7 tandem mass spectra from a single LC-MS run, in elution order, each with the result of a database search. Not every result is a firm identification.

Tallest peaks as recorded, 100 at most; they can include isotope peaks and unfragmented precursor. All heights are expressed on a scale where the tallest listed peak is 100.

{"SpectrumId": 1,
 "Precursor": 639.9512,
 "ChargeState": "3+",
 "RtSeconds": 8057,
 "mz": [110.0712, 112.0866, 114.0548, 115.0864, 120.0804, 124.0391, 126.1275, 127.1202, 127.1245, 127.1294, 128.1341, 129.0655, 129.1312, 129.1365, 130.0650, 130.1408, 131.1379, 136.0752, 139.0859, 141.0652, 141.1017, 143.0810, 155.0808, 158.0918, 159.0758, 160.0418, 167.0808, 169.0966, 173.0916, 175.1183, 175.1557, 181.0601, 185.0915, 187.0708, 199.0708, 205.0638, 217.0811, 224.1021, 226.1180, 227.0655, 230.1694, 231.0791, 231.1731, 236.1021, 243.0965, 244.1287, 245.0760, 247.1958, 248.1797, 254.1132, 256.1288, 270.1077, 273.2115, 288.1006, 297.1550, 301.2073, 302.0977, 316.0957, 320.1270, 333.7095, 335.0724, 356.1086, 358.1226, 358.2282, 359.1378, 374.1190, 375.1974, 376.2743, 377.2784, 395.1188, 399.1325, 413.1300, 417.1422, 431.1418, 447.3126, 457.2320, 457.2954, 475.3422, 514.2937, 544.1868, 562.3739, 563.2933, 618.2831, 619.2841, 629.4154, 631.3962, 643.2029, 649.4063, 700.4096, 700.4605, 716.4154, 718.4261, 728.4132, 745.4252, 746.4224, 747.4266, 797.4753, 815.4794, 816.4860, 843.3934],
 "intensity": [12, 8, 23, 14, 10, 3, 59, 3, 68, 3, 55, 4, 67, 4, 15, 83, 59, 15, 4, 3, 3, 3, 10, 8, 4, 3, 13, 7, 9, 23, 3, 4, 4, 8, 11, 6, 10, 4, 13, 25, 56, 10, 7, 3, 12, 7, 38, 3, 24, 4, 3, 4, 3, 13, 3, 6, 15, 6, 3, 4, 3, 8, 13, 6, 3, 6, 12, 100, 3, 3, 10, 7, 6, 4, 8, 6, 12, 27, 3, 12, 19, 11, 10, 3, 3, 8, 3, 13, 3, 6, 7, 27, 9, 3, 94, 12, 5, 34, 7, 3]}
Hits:
1) [+42.0106]-AEDEGM[+15.9949]TAAAPS[+79.9663]SSVK[+229.1629] (probable)
2) [+42.0106]-AEDEGM[+15.9949]TAAAPSS[+79.9663]SVK[+229.1629] (outside chance)
Same sequence; the site is what is uncertain.
Error: +2.1 ppm
Matched intensity: 57%
Bond coverage: 9 of 15
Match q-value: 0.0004
Fragment matches, taking the likeliest candidate:
| m/z | ion |
|---|---|
| 114.0548 | b1 |
| 126.1275 | reporter |
| 127.1202 | reporter |
| 127.1245 | reporter |
| 127.1294 | reporter |
| 128.1341 | reporter |
| 129.1312 | reporter |
| 129.1365 | reporter |
| 130.1408 | reporter |
| 131.1379 | reporter |
| 226.1180 | internal TAA-H2O |
| 230.1694 | tag ion |
| 231.1731 | tag ion isotope |
| 243.0965 | b2 |
| 244.1287 | internal TAA |
| 302.0977 | internal DEG |
| 320.1270 | internal M[+15.9949]TA |
| 356.1086 | internal EDE-H2O |
| 358.1226 | b3 |
| 374.1190 | internal EDE |
| 376.2743 | y1 |
| 377.2784 | y1 isotope |
| 431.1418 | internal EDEG |
| 457.2320 | y6(2+) |
| 475.3422 | y2 |
| 544.1868 | b5 |
| 562.3739 | y3 |
| 631.3962 | y4-H2O |
| 649.4063 | y4 |
| 718.4261 | y5-H3PO4 |
| 815.4794 | y6-H3PO4 |
| 816.4860 | y6-H3PO4 isotope |

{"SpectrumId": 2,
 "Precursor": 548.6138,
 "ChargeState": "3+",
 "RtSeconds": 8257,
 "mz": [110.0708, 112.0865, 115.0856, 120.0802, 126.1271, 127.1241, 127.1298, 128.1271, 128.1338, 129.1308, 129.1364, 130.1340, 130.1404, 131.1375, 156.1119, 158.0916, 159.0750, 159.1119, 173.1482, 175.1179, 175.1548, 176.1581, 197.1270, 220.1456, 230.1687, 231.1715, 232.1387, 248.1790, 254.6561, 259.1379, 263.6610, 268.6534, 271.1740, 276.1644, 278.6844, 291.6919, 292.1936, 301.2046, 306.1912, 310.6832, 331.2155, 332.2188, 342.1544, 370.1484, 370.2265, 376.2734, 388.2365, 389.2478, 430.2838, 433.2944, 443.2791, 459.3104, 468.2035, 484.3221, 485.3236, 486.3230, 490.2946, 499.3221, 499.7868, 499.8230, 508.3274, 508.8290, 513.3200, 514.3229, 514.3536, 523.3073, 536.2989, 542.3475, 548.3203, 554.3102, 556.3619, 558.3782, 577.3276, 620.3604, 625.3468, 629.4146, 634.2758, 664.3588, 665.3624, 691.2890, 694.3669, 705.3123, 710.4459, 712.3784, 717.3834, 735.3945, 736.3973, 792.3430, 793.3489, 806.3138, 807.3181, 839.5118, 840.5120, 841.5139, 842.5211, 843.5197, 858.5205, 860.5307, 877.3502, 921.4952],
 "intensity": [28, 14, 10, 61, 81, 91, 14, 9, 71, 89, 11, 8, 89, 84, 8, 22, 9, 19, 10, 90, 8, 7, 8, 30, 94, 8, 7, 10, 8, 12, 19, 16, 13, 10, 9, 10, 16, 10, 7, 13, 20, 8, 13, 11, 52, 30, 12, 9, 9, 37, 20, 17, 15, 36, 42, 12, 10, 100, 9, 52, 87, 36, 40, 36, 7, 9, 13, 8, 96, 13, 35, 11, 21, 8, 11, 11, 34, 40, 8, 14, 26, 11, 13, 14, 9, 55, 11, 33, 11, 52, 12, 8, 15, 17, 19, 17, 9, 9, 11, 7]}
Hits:
1) [+229.1629]-AS[+79.9663]PSASVASSTLTR (secure)
Error: +4.0 ppm
Matched intensity: 46%
Bond coverage: 10 of 13
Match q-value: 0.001
Fragment matches:
| m/z | ion |
|---|---|
| 112.0865 | imm. R-NH3 |
| 126.1271 | reporter |
| 127.1241 | reporter |
| 127.1298 | reporter |
| 128.1271 | reporter |
| 128.1338 | reporter |
| 129.1308 | reporter |
| 129.1364 | reporter |
| 130.1340 | reporter |
| 130.1404 | reporter |
| 131.1375 | reporter |
| 158.0916 | y1-NH3 |
| 175.1179 | y1 |
| 230.1687 | tag ion |
| 231.1715 | tag ion isotope |
| 259.1379 | y2-NH3 |
| 276.1644 | y2 |
| 301.2046 | b1 |
| 370.2265 | b2-H3PO4 |
| 389.2478 | y3 |
| 468.2035 | b2 |
| 490.2946 | y4 |
| 554.3102 | b4-H3PO4 |
| 577.3276 | y5 |
| 625.3468 | b5-H3PO4 |
| 634.2758 | b4-H2O |
| 664.3588 | y6 |
| 665.3624 | y6 isotope |
| 705.3123 | b5-H2O |
| 712.3784 | b6-H3PO4 |
| 717.3834 | y7-H2O |
| 735.3945 | y7 |
| 736.3973 | y7 isotope |
| 792.3430 | b6-H2O |
| 793.3489 | b6-H2O isotope |
| 921.4952 | y9 |

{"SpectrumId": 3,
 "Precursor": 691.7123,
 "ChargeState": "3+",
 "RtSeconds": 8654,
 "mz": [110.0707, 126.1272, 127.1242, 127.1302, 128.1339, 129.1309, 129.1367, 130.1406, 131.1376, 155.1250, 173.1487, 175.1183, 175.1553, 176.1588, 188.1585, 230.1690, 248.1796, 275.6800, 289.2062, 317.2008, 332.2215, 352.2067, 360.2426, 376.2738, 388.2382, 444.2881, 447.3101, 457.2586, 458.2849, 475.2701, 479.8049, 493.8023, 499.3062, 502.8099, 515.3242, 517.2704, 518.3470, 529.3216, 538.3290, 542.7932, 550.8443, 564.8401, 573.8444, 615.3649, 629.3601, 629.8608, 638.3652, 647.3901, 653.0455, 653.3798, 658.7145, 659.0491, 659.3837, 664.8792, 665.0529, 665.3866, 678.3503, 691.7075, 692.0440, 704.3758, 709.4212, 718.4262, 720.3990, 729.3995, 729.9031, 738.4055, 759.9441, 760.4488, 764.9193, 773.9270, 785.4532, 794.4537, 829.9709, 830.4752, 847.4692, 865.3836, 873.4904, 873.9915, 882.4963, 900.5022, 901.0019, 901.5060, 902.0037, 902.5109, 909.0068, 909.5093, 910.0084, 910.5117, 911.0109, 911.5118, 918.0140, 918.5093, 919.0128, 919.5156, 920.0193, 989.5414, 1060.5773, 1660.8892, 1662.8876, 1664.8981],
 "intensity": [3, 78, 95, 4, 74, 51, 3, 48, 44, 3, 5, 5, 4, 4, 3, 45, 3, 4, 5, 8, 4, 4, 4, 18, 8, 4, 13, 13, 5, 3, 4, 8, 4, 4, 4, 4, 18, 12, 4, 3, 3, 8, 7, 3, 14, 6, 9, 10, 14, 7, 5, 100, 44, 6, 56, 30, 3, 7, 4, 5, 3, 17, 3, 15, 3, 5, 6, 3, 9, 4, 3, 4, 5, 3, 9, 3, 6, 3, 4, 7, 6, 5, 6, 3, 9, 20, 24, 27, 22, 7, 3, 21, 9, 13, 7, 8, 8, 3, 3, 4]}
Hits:
1) [+229.1629]-SAST[+79.9663]K[+229.1629]AAAEAEAAK[+229.1629] (uncertain)
2) [+229.1629]-SAS[+79.9663]TK[+229.1629]AAAEAEAAK[+229.1629] (uncertain)
Same sequence; the site is what is uncertain.
Species: Chlamydomonas reinhardtii
Fragment matches, taking the likeliest candidate:
| m/z | ion |
|---|---|
| 126.1272 | reporter |
| 127.1242 | reporter |
| 127.1302 | reporter |
| 128.1339 | reporter |
| 129.1309 | reporter |
| 129.1367 | reporter |
| 130.1406 | reporter |
| 131.1376 | reporter |
| 230.1690 | tag ion |
| 289.2062 | a1 |
| 317.2008 | b1 |
| 360.2426 | a2 |
| 376.2738 | y1 |
| 388.2382 | b2 |
| 447.3101 | y2 |
| 457.2586 | b3-H2O |
| 458.2849 | b5-H3PO4(2+) |
| 475.2701 | b3 |
| 493.8023 | b6-H3PO4(2+) |
| 518.3470 | y3 |
| 529.3216 | b7-H3PO4(2+) |
| 542.7932 | b6(2+) |
| 564.8401 | b8-H3PO4(2+) |
| 629.3601 | b9-H3PO4(2+) |
| 629.8608 | b9-H3PO4(2+) isotope |
| 647.3901 | y4 |
| 659.0491 | p-H3PO4(3+) |
| 659.3837 | p-H3PO4(3+) isotope |
| 664.8792 | b10-H3PO4(2+) |
| 678.3503 | b9(2+) |
| 691.7075 | p(3+) |
| 692.0440 | p(3+) isotope |
| 709.4212 | y10(2+) |
| 718.4262 | y5 |
| 729.3995 | b11-H3PO4(2+) |
| 729.9031 | b11-H3PO4(2+) isotope |
| 764.9193 | b12-H3PO4(2+) |
| 794.4537 | y12-H3PO4(2+) |
| 829.9709 | y13-H3PO4(2+) |
| 830.4752 | y13-H3PO4(2+) isotope |
| 847.4692 | y6 |
| 900.5022 | y7-H2O |
| 901.5060 | y7-H2O isotope |
| 902.5109 | y7-H2O 2nd isotope |
| 918.5093 | y7 |
| 919.5156 | y7 isotope |
| 989.5414 | y8 |
| 1060.5773 | y9 |

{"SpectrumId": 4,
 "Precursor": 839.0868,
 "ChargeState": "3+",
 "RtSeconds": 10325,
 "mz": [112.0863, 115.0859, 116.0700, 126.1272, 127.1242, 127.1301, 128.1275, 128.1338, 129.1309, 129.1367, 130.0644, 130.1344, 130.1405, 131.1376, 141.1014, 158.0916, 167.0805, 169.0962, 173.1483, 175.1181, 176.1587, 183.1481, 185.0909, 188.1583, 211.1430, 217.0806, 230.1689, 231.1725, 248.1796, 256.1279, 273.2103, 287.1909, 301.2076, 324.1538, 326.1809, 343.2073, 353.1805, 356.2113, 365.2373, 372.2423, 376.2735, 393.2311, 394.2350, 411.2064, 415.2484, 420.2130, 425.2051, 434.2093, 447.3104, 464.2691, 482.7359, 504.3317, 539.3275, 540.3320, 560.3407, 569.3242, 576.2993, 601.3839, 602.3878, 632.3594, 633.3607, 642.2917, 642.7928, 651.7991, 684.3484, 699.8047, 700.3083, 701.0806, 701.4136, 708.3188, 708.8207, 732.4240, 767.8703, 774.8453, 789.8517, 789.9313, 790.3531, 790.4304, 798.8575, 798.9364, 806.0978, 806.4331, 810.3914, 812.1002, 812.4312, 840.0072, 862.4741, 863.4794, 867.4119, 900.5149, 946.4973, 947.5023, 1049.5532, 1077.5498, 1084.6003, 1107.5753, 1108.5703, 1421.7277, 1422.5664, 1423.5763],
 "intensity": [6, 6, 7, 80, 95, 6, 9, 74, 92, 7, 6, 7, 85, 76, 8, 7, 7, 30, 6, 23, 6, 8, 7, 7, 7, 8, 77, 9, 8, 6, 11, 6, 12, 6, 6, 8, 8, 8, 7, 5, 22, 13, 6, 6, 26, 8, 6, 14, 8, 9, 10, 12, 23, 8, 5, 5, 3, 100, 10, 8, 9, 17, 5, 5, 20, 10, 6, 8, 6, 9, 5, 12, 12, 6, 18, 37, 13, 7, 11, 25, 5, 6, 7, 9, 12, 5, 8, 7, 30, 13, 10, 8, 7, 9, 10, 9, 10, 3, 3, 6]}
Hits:
1) [+229.1629]-GQPGDGS[+79.9663]GPLQQPSPAMPGAK[+229.1629] (secure)
Error: +1.7 ppm
Matched intensity: 58%
Bond coverage: 11 of 20
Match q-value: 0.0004
Species: Chlamydomonas reinhardtii
Fragment matches:
| m/z | ion |
|---|---|
| 126.1272 | reporter |
| 127.1242 | reporter |
| 127.1301 | reporter |
| 128.1275 | reporter |
| 128.1338 | reporter |
| 129.1309 | reporter |
| 129.1367 | reporter |
| 130.1344 | reporter |
| 130.1405 | reporter |
| 131.1376 | reporter |
| 230.1689 | tag ion |
| 231.1725 | tag ion isotope |
| 256.1279 | internal SPA |
| 287.1909 | b1 |
| 353.1805 | internal PSPA |
| 376.2735 | y1 |
| 415.2484 | b2 |
| 447.3104 | y2 |
| 504.3317 | y3 |
| 569.3242 | b4 |
| 601.3839 | y4 |
| 602.3878 | y4 isotope |
| 684.3484 | b5 |
| 732.4240 | y5 |
| 810.3914 | b7-H3PO4 |
| 867.4119 | b8-H3PO4 |
| 900.5149 | y7 |
| 1077.5498 | b10-H3PO4 |
| 1084.6003 | y9 |

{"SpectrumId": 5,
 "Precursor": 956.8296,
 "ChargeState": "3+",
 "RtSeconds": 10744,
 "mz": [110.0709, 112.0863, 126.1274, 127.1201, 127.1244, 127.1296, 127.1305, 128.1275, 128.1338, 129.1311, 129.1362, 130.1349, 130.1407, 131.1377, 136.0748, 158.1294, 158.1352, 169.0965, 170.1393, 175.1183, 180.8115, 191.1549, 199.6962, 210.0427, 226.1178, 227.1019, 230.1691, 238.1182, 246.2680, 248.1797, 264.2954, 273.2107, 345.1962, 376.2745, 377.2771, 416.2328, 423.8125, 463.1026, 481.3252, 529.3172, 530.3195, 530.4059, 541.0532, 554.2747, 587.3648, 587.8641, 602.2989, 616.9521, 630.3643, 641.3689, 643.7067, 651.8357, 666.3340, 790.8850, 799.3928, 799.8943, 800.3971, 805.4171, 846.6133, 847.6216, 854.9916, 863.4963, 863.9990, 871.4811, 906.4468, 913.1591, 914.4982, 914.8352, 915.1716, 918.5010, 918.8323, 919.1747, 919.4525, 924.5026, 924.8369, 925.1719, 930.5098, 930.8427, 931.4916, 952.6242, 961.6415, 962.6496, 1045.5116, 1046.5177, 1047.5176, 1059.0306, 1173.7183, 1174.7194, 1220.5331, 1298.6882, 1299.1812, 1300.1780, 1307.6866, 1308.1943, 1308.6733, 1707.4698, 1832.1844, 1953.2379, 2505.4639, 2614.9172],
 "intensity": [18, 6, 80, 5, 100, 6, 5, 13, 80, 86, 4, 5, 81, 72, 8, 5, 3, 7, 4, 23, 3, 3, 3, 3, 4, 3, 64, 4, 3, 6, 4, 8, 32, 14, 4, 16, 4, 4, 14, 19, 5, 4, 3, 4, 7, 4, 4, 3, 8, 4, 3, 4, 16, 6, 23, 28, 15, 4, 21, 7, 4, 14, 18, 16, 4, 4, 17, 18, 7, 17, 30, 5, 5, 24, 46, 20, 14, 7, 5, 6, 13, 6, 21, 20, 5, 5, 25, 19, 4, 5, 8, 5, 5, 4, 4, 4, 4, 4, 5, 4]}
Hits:
1) [+229.1629]-DALTWNDERPST[+79.9663]PDDIK[+229.1629]K[+229.1629] (probable)
Error: -0.2 ppm
Matched intensity: 67%
Bond coverage: 9 of 17
Species: Chlamydomonas reinhardtii
Fragment matches:
| m/z | ion |
|---|---|
| 112.0863 | imm. R-NH3 |
| 126.1274 | reporter |
| 127.1201 | reporter |
| 127.1244 | reporter |
| 127.1296 | reporter |
| 127.1305 | reporter |
| 128.1275 | reporter |
| 128.1338 | reporter |
| 129.1311 | reporter |
| 129.1362 | reporter |
| 130.1349 | reporter |
| 130.1407 | reporter |
| 131.1377 | reporter |
| 230.1691 | tag ion |
| 345.1962 | b1 |
| 376.2745 | y1 |
| 377.2771 | y1 isotope |
| 416.2328 | b2 |
| 423.8125 | y3(2+) |
| 481.3252 | y4(2+) |
| 529.3172 | b3 |
| 530.3195 | b3 isotope |
| 587.3648 | y6(2+) |
| 587.8641 | y6(2+) isotope |
| 630.3643 | b4 |
| 799.3928 | b12-H3PO4(2+) |
| 799.8943 | b12-H3PO4(2+) isotope |
| 800.3971 | b12-H3PO4(2+) 2nd isotope |
| 846.6133 | y3 |
| 847.6216 | y3 isotope |
| 863.4963 | y11-H3PO4(2+) |
| 863.9990 | y11-H3PO4(2+) isotope |
| 961.6415 | y4 |
| 962.6496 | y4 isotope |
| 1045.5116 | b7 |
| 1046.5177 | b7 isotope |
| 1047.5176 | b7 2nd isotope |
| 1173.7183 | y6 |
| 1174.7194 | y6 isotope |

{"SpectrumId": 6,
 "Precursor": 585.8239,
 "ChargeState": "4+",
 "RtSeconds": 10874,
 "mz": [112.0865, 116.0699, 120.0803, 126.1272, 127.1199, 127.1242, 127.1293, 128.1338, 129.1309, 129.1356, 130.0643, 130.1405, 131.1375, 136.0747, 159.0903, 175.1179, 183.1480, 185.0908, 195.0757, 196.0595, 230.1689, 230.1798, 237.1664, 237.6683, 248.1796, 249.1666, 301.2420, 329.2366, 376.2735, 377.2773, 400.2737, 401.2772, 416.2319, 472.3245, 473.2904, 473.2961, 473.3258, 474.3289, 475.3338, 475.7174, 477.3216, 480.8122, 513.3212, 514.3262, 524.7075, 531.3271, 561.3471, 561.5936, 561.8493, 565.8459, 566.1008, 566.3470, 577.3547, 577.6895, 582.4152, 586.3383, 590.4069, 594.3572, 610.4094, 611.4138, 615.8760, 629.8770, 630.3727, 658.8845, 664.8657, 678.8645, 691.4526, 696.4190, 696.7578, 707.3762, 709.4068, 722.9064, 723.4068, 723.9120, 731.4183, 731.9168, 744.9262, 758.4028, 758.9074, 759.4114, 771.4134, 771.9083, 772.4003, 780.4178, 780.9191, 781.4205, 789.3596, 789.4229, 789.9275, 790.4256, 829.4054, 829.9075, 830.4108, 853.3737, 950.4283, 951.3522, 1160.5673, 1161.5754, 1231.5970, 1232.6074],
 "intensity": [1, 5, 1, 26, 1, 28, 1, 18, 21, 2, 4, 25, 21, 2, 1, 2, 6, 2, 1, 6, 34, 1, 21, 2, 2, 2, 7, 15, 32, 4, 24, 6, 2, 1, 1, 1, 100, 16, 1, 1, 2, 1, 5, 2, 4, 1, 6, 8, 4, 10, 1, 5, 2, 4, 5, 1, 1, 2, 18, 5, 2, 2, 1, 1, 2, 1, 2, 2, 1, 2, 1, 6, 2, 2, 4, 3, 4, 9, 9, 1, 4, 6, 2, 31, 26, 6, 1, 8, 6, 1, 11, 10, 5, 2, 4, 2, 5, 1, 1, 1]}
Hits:
1) [+229.1629]-VAPLPPRTS[+79.9663]GAGEDPLPK[+229.1629] (favoured)
2) [+229.1629]-VAPLPPRT[+79.9663]SGAGEDPLPK[+229.1629] (outside chance)
Same sequence; the site is what is uncertain.
Species: Chlamydomonas reinhardtii
Fragment matches, taking the likeliest candidate:
| m/z | ion |
|---|---|
| 112.0865 | imm. R-NH3 |
| 126.1272 | reporter |
| 127.1199 | reporter |
| 127.1242 | reporter |
| 127.1293 | reporter |
| 128.1338 | reporter |
| 129.1309 | reporter |
| 129.1356 | reporter |
| 130.1405 | reporter |
| 131.1375 | reporter |
| 230.1689 | tag ion |
| 237.1664 | y2(2+) |
| 237.6683 | y2(2+) isotope |
| 301.2420 | a1 |
| 329.2366 | b1 |
| 376.2735 | y1 |
| 377.2773 | y1 isotope |
| 400.2737 | b2 |
| 401.2772 | b2 isotope |
| 473.3258 | y2 |
| 474.3289 | y2 isotope |
| 475.3338 | y2 2nd isotope |
| 480.8122 | b7(2+) |
| 561.3471 | internal PLPPR |
| 565.8459 | b9-H3PO4(2+) |
| 566.3470 | b9-H3PO4(2+) isotope |
| 582.4152 | a4 |
| 594.3572 | b10-H3PO4(2+) |
| 610.4094 | b4 |
| 611.4138 | b4 isotope |
| 629.8770 | b11-H3PO4(2+) |
| 630.3727 | b11-H3PO4(2+) isotope |
| 678.8645 | b11(2+) |
| 707.3762 | b12(2+) |
| 722.9064 | b13-H3PO4(2+) |
| 723.4068 | b13-H3PO4(2+) isotope |
| 723.9120 | b13-H3PO4(2+) 2nd isotope |
| 780.4178 | b14-H3PO4(2+) |
| 780.9191 | b14-H3PO4(2+) isotope |
| 781.4205 | b14-H3PO4(2+) 2nd isotope |
| 829.4054 | b14(2+) |
| 829.9075 | b14(2+) isotope |
| 830.4108 | b14(2+) 2nd isotope |

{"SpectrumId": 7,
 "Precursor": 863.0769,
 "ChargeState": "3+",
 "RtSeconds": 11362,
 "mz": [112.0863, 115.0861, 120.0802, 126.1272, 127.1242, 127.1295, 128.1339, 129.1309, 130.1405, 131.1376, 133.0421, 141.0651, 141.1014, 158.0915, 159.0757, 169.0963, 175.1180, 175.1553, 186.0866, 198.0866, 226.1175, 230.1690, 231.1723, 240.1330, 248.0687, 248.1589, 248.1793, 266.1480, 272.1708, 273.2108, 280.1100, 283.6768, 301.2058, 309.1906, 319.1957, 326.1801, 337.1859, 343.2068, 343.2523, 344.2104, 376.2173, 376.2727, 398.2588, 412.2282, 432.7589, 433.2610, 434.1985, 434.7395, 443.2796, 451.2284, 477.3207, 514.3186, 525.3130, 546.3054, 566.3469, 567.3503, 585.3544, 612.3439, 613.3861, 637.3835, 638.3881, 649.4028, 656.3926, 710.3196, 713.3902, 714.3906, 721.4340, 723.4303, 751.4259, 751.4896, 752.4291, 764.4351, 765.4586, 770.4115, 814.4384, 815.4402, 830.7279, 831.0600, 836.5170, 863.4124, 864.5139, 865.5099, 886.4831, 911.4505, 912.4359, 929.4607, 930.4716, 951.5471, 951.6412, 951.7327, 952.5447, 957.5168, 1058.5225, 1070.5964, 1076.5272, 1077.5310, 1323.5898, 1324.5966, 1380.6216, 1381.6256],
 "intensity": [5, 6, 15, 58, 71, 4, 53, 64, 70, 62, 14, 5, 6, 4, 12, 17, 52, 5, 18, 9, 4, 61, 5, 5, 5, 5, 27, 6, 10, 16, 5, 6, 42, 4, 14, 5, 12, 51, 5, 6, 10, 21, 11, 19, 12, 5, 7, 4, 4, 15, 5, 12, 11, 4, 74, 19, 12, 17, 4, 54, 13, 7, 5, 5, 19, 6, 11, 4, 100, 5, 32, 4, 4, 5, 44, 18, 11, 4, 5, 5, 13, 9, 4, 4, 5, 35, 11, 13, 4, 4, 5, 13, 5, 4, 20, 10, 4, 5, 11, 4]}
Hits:
1) [+229.1629]-APPAANLSGTGSC[+57.0215]FDTTSLS[+79.9663]PAR (secure)
Error: +3.9 ppm
Matched intensity: 80%
Bond coverage: 9 of 22
Species: Chlamydomonas reinhardtii
Fragment matches:
| m/z | ion |
|---|---|
| 112.0863 | imm. R-NH3 |
| 120.0802 | imm. F |
| 126.1272 | reporter |
| 127.1242 | reporter |
| 127.1295 | reporter |
| 128.1339 | reporter |
| 129.1309 | reporter |
| 130.1405 | reporter |
| 131.1376 | reporter |
| 133.0421 | imm. C(cam) |
| 141.0651 | internal GT-H2O |
| 141.1014 | internal PA-CO |
| 158.0915 | y1-NH3 |
| 159.0757 | internal GT |
| 169.0963 | internal PA |
| 175.1180 | y1 |
| 186.0866 | internal AN |
| 230.1690 | tag ion |
| 231.1723 | tag ion isotope |
| 240.1330 | internal PAA |
| 248.0687 | internal SC[+57.0215] |
| 266.1480 | internal PPA |
| 273.2108 | a1 |
| 301.2058 | b1 |
| 326.1801 | y3-NH3 |
| 337.1859 | internal PPAA |
| 343.2068 | y3 |
| 344.2104 | y3 isotope |
| 398.2588 | b2 |
| 412.2282 | y4-H3PO4 |
| 451.2284 | internal PPAAN |
| 525.3130 | y5-H3PO4 |
| 566.3469 | b4 |
| 567.3503 | b4 isotope |
| 612.3439 | y6-H3PO4 |
| 637.3835 | b5 |
| 638.3881 | b5 isotope |
| 710.3196 | y6 |
| 713.3902 | y7-H3PO4 |
| 714.3906 | y7-H3PO4 isotope |
| 723.4303 | a6 |
| 751.4259 | b6 |
| 752.4291 | b6 isotope |
| 814.4384 | y8-H3PO4 |
| 815.4402 | y8-H3PO4 isotope |
| 929.4607 | y9-H3PO4 |
| 930.4716 | y9-H3PO4 isotope |
| 951.5471 | b8 |
| 952.5447 | b8 isotope |
| 1076.5272 | y10-H3PO4 |
| 1077.5310 | y10-H3PO4 isotope |
| 1323.5898 | y12-H3PO4 |
| 1324.5966 | y12-H3PO4 isotope |
| 1380.6216 | y13-H3PO4 |
| 1381.6256 | y13-H3PO4 isotope |

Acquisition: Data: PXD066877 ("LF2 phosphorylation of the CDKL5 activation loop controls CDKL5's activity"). The sample derives from Chlamydomonas reinhardtii. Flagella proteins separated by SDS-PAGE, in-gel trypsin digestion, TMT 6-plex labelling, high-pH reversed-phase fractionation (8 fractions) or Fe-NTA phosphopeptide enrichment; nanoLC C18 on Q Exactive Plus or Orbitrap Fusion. Conditions of this sample: method: TMT 6-plex, Q Exactive Plus. Enzymatic digestion was performed using trypsin. Precursors were fragmented using HCD.